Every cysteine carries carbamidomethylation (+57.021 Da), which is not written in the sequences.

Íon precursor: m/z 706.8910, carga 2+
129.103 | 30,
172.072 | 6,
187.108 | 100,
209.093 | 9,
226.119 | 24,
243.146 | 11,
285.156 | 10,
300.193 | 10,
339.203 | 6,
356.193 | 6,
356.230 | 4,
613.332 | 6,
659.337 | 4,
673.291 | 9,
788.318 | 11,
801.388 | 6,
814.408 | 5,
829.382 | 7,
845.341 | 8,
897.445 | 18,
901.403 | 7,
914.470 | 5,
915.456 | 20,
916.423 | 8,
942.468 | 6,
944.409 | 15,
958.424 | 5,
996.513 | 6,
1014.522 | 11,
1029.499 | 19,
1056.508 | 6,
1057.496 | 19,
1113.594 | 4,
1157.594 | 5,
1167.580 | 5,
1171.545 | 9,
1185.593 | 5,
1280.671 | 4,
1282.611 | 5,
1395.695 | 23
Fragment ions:
b2 172.072
y2 187.108
b3 285.156
y3 300.193
b4 356.193
b6 613.332
b8 814.408
b9-H2O 897.445
b9 915.456
b10-H2O 996.513
b10 1014.522
b11 1113.594
Candidate: GNLAKESNTVVLPA - near certain, 99%
Chemical formula: C61H105N17O21; Calculated mass: 1411.7671 Da; Mass error: +0.3 ppm; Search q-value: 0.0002; Species: Caenorhabditis elegans; Observed mass: 1411.767 Da; Peptide ends: one end was not made by the enzyme; Order not shown by the fragments: G1-N2, K5-E6, S7-N8, P13-A14

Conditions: The sample under study is from Caenorhabditis elegans. The sample: strain: syp-4::ha(ie29); gfp::cosa-1(meIs8); genotype: HA-tagged SYP-4, GFP-tagged COSA-1; material: meiotic nuclei from germline; time: young adult (48 hours after L1); medium: peptone-enriched nematode growth medium with E. coli OP50; treatment: bait: anti-HA antibody (SYP-4::HA); extract: anti-HA immunoprecipitation, in-gel digestion. The protease here was chymotrypsin.